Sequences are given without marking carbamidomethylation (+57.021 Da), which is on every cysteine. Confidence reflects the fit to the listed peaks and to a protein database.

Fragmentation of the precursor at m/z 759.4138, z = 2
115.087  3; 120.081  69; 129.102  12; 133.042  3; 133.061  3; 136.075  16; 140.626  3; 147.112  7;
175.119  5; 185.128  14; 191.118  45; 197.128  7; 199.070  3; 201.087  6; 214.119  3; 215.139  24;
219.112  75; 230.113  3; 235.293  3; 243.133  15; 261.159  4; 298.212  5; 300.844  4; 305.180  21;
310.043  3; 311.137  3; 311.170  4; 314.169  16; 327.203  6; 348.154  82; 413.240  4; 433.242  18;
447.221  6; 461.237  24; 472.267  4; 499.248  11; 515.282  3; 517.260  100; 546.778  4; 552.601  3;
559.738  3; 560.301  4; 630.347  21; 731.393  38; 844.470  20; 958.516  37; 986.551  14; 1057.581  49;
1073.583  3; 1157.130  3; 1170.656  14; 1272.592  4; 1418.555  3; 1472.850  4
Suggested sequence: FAEIVNLTLPDGTK
Reliability: confident
Calculated mass: 1516.8137 Da
Identified fragments: 120.081: F immonium; 129.102: y1-H2O; 147.112: y1; 191.118: a2; 197.128: internal LT-H2O; 201.087: internal AE; 214.119: internal VN; 215.139: internal LT; 219.112: b2; 243.133: internal EI; 305.180: y3; 314.169: internal AEI; 327.203: internal IVN; 348.154: b3; 413.240: internal AEIV; 433.242: a4; 461.237: b4; 499.248: y5-H2O; 517.260: y5; 560.301: b5; 630.347: y6; 731.393: y7; 844.470: y8; 958.516: y9; 1057.581: y10; 1170.656: y11

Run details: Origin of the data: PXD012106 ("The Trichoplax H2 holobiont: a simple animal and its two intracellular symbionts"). Species: Trichoplax sp. H2. Recorded for this sample: material: whole animals. The digestion used trypsin. Measured on Q Exactive (HCD).